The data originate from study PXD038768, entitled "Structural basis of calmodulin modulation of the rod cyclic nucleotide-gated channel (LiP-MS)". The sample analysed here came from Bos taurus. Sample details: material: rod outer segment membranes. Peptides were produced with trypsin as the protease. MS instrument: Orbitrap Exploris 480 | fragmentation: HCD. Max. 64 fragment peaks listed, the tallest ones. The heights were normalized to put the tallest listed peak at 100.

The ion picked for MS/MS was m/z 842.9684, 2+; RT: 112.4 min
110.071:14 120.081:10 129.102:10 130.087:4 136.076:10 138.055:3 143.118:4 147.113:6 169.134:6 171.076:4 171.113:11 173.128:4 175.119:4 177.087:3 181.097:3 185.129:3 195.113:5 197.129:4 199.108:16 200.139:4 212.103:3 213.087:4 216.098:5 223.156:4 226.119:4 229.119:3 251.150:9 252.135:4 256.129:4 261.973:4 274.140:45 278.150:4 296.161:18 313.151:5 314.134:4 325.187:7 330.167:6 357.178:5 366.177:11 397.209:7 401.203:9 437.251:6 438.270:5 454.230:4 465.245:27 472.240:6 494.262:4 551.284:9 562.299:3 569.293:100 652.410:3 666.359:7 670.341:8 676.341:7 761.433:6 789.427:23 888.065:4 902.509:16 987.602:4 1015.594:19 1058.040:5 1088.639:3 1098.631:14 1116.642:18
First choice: HLDVPNIIITPPTPTG [99%]
Modified residues: none; Elemental formula: C77H125N19O23; Backbone bonds with an ion: 12 of 15; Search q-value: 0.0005; Organism: Bos taurus; Termini: one end was not made by the enzyme
Identified fragments: 177.087: y2; 274.140: y3; 472.240: y5; 569.293: y6; 670.341: y7; 251.150: b2; 366.177: b3; 465.245: b4; 562.299: b5; 676.341: b6; 789.427: b7; 902.509: b8; 1015.594: b9; 1116.642: b10; 256.129: y3-H2O; 357.178: y4-H2O; 454.230: y5-H2O; 551.284: y6-H2O; 1098.631: b10-H2O; 223.156: a2; 437.251: a4; 761.433: a7; 987.602: a9; 169.134: internal-VP-CO; 171.113: internal-TP-CO; 181.097: internal-TP-H2O; 195.113: internal-PP; 197.129: internal-VP; 199.108: internal-TP; 212.103: internal-PN; 229.119: internal-LD; 278.150: internal-TPP-H2O; 296.161: internal-TPP; 325.187: internal-PNI; 397.209: internal-TPPT; 438.270: internal-PNII; 494.262: internal-PPTPT; 110.071: immonium H